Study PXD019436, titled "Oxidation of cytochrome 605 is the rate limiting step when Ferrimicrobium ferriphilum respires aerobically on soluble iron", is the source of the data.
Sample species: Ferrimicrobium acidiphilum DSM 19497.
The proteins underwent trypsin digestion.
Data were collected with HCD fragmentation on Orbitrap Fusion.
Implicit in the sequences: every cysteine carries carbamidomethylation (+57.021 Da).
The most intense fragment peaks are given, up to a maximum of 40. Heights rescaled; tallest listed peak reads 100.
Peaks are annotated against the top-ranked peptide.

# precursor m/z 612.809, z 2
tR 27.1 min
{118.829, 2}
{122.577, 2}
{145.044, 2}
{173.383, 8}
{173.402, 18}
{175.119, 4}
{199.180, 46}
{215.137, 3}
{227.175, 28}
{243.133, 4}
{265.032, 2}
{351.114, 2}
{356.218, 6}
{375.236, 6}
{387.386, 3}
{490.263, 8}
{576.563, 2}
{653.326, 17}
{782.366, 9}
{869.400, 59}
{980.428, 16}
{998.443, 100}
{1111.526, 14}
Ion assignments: 175.119 y1; 199.180 a2; 215.137 internal LE-CO; 227.175 b2; 243.133 internal LE; 356.218 b3; 375.236 y3; 490.263 y4; 653.326 y5; 782.366 y6; 869.400 y7; 980.428 y8-H2O; 998.443 y8; 1111.526 y9
Matches:
* LLESEYDTVR, probability 0.99
Modified residues: none
Matched intensity: 89%
Backbone bonds with an ion: 8 of 9
Source protein: SPBc2 prophage-derived glycosyltransferase SunS (sunS1, A0A0D8FWE2)
Protein positions: 14-23
Neutral mass: 1223.603 Da
Cleavage: one end was not made by the enzyme
Residues the ladder does not order: T8-V9